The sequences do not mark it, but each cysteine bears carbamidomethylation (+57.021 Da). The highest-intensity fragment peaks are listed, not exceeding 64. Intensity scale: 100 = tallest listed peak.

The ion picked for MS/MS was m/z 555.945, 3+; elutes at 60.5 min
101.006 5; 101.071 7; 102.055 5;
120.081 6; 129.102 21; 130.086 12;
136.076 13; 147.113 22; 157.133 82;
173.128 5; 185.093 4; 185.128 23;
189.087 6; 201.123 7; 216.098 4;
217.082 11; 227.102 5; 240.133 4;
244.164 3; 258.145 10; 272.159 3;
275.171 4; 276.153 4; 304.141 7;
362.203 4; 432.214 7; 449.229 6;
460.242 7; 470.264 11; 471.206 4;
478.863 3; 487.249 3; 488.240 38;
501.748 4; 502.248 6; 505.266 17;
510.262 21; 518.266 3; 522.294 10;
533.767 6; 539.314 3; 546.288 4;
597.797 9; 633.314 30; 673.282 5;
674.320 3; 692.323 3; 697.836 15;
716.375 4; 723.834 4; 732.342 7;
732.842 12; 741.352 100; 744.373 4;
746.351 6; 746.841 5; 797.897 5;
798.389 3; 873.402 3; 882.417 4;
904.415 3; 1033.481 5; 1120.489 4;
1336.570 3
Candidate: ALSEAQARFNESSQK
Match probability: 99%
Other contenders: none found
Modified residues: none | Molecular formula: C69H112N22O26 | Monoisotopic mass: 1664.8118 Da | Backbone bonds with an ion: 10 of 14 | Species: Homo sapiens | Observed mass: 1664.813 Da | Order taken from the database: A7-F9, N10-S12
Fragment annotation: 101.071 imm Q | 102.055 imm E | 120.081 imm F | 129.102 y1-H2O | 130.086 y1-NH3 | 147.113 y1 | 157.133 a2 | 173.128 LS-CO internal | 185.128 b2 | 189.087 SE-CO internal | 201.123 LS internal | 216.098 SQ internal | 217.082 SE internal | 244.164 a3 | 258.145 y2-NH3 | 272.159 b3 | 275.171 y2 | 362.203 y3 | 533.767 y9++ | 597.797 y10++ | 633.314 y11++ | 692.323 y6 | 697.836 y12++ | 732.342 y13-H2O++ | 732.842 y13-NH3++ | 741.352 y13++ | 797.897 y14++

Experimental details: Sample source (organism): Homo sapiens. Conditions of this sample: material: colorectal tissue, microdissected cells (FFPE); clinical group: adenoma. The protease here was trypsin. Acquired with HCD fragmentation.